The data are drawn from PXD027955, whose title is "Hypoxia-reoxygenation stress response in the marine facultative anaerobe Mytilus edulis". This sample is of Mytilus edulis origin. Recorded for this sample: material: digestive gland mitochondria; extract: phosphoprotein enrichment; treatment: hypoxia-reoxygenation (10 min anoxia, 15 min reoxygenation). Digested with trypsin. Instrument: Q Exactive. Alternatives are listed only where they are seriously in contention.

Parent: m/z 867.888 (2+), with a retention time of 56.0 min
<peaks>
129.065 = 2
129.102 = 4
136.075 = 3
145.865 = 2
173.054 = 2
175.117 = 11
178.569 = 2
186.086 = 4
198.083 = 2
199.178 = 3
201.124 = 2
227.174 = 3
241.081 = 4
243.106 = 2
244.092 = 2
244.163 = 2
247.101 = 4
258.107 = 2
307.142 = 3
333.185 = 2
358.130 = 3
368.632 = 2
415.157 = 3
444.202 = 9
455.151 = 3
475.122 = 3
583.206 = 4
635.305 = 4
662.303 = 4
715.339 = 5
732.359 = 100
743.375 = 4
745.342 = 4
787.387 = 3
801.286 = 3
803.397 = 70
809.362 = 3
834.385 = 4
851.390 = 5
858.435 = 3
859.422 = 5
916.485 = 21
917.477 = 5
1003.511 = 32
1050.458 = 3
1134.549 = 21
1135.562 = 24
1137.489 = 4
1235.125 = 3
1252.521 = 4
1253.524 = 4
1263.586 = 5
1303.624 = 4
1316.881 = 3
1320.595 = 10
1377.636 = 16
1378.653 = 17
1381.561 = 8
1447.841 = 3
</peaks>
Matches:
1. DGGQGGEMSIAPGSASSAR - confident, 99%
Modified residues: none
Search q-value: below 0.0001
Order taken from the database: D1-G2, G3-Q4, G13-S16, S17-A18
Interpreted peaks: 173.054 is b2; 175.117 is y1; 186.086 is int(GQ); 201.124 is int(SI); 243.106 is int(GGQ); 244.092 is int(GGE); 333.185 is y3; 358.130 is b4; 415.157 is b5; 455.151 is b6-NH3; 583.206 is b7-H2O; 635.305 is y7; 715.339 is y8-NH3; 732.359 is y8; 801.286 is b9-H2O; 803.397 is y9; 916.485 is y10; 1003.511 is y11; 1134.549 is y12; 1135.562 is y12 M+1; 1263.586 is y13; 1320.595 is y14; 1377.636 is y15